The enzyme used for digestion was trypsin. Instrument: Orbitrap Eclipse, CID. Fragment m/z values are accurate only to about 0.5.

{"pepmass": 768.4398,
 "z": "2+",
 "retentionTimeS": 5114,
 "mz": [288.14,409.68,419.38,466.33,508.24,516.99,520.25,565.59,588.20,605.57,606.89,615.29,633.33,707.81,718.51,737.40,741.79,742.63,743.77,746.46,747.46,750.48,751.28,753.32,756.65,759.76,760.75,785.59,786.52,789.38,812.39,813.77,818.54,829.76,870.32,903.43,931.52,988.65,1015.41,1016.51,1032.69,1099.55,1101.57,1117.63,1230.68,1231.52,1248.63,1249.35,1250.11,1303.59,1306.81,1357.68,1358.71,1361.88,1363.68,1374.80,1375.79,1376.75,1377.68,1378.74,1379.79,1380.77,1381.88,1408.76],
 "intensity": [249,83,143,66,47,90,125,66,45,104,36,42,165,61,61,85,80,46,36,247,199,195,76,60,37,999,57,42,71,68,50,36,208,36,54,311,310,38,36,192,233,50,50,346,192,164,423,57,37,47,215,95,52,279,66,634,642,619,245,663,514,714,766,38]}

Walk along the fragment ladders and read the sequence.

Converting the precursor at m/z 768.4398 (2+) to neutral mass gives 1534.865 Da.

y ladder, starting at 19.018 for water plus a proton, read from the C-terminus:
y2 288.14: +269.12 = tentatively L/I + R, order unknown
y 718.51: +430.37 = a gap that this step does not resolve
y 789.38: +70.87 = A
y 903.43: +114.05 = N
y 1016.51: +113.08 = L/I
y 1117.63: +101.12 = T
From the final y ion to the whole peptide (MH+): 418.24 = N with the terminal +304.21

b ions read from the N-terminal end; the starting point is a proton (1.007):
b1 419.38: +418.37 = N with the terminal +304.21
b2 520.25: +100.87 = T
b3 633.33: +113.08 = L/I
b5 818.54: +185.21 = tentatively A + N, or G + Q, order unknown
b6 931.52: +112.98 = L/I
b7 1032.69: +101.17 = T
b9 1248.63: +215.94 = tentatively D + T, or E + S, order unknown
b10 1361.88: +113.25 = L/I
What remains between the final b ion and the whole peptide (MH+, less water)? 155.98 = R

These steps get as far as [TMTpro]-NTLNALT<215.94>LR, leaving the gaps open. Read L as L or I.

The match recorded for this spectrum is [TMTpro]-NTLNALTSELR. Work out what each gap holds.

- SE: calculated 216.075, observed 215.94
Peptide mass: 1534.864 Da (calculated).

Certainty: confident, 99%
Peaks accounted for: y2 (288.14) | b1 (419.38) | b2 (520.25) | y5-NH3 (588.20) | b3-H2O (615.29) | b3 (633.33) | y6 (718.51) | precursor-H2O²⁺ (759.76) | y7 (789.38) | b5 (818.54) | y8 (903.43) | b6 (931.52) | y9 (1016.51) | b7 (1032.69) | y10-H2O (1099.55) | b8-H2O (1101.57) | y10 (1117.63) | b9-H2O (1230.68) | b9-H2O iso1 (1231.52) | b9 (1248.63) | b10 (1361.88)